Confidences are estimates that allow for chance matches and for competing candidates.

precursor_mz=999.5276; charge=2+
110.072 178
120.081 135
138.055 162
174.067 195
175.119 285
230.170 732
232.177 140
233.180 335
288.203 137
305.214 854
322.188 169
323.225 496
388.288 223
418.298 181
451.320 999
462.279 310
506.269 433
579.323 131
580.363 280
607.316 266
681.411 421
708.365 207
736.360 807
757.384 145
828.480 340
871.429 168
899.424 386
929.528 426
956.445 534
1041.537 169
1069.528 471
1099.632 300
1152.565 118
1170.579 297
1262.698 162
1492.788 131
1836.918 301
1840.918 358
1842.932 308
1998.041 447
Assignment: YRWTEYGLTFTEK[TMTpro] - 90%
Calculated monoisotopic mass: 1997.0219 Da | Error: +9.4 ppm | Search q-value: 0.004 | Organism: Homo sapiens | Residues the ladder does not order: Y1-W3, T4-E5, G7-L8
Annotation: immonium F (120.08), cleaved tag (305.21), y1 (451.32), y2 (580.36), y3 (681.41), y4 (828.48), y5 (929.53), y7 (1099.63), y8 (1262.70), y10 (1492.79), precursor (1998.04)

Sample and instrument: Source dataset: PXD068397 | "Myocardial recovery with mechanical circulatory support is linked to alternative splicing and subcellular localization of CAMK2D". Source species: Homo sapiens. Proteolysis: trypsin. Instrument | Q Exactive HF-X. Charge deconvolution was applied to those fragments whose charge was readable.